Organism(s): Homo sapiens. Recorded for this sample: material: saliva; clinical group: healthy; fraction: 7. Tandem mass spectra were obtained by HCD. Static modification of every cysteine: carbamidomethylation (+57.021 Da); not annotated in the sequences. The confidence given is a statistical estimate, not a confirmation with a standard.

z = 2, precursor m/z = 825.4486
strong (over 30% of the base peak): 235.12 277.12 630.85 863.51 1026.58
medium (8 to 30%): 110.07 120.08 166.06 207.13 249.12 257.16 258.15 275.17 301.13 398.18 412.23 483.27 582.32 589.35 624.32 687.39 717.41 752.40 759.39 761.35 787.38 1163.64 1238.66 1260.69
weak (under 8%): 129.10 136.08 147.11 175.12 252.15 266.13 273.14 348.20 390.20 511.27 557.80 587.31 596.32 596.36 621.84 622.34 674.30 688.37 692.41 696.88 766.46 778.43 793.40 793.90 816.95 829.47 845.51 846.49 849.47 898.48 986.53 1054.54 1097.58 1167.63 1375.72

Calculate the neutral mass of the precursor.
It comes to 1648.883 Da, via (m/z − 1.00728) × 2.

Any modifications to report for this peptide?
No modifications to list.

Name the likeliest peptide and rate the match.
1) FELPHYPGLLAHQK	99%

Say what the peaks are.
147.11: y1 +K
275.17: y2 +Q
412.23: y3 +H
483.27: y4 +A
596.36: y5 +L
766.46: y7 +GL
863.51: y8 +P
1026.58: y9 +Y
1163.64: y10 +H
582.32: y10++
1260.69: y11 +P
630.85: y11++
687.39: y12++ +L
277.12: b2 +FE
390.20: b3 +L
624.32: b5 +PH
787.38: b6 +Y
1054.54: b9 +PGL
1167.63: b10 +L
1238.66: b11 +A
1375.72: b12 +H
688.37: b12++
129.10: y1-H2O
257.16: y2-H2O
258.15: y2-NH3
692.41: y6-NH3
846.49: y8-NH3
622.34: y11-NH3++
249.12: a2
596.32: a5
759.39: a6
207.13: PH-CO internal
235.12: PH internal
266.13: HQ internal
273.14: HY-CO internal
301.13: HY internal
348.20: LPH internal
398.18: PHY internal
511.27: LPHY internal
589.35: PGLLAH internal
110.07: imm H
120.08: imm F
136.08: imm Y

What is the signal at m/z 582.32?
The peak at m/z 582.32 belongs to y10++, i.e. the last 10 residues (HYPGLLAHQK), charge 2+.

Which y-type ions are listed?
y1, y2, y3, y4, y5, y7, y8, y9, y10, y11 and y12.